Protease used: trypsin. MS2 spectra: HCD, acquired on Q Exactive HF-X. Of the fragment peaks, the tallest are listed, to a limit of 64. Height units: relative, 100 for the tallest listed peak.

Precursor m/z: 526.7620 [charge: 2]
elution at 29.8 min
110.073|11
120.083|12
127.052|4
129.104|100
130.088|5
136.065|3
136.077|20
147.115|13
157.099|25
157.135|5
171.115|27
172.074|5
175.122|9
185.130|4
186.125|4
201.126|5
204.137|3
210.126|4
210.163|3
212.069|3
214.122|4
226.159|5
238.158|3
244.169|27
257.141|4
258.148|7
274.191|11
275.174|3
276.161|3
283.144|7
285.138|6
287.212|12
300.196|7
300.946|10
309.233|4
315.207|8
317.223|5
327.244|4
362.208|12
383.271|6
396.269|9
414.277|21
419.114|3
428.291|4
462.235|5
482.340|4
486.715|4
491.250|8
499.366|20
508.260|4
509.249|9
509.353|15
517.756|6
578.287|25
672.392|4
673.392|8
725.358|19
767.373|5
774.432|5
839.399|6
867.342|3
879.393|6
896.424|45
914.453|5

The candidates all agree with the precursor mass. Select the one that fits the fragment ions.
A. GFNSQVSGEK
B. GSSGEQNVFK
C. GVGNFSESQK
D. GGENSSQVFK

GVGNFSESQK, labeled C.

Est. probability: 0.99
Peaks accounted for: {"imm(F)": 120.083, "a2": 129.104, "y1-NH3": 130.088, "y1": 147.115, "b2": 157.099, "internal GN": 172.074, "a3": 186.125, "b3": 214.122, "y2-NH3": 258.148, "y2": 275.174, "y3": 362.208, "y4": 491.250, "precursor-H2O++": 517.756, "y5": 578.287, "y6": 725.358, "y7": 839.399, "y8-NH3": 879.393, "y8": 896.424}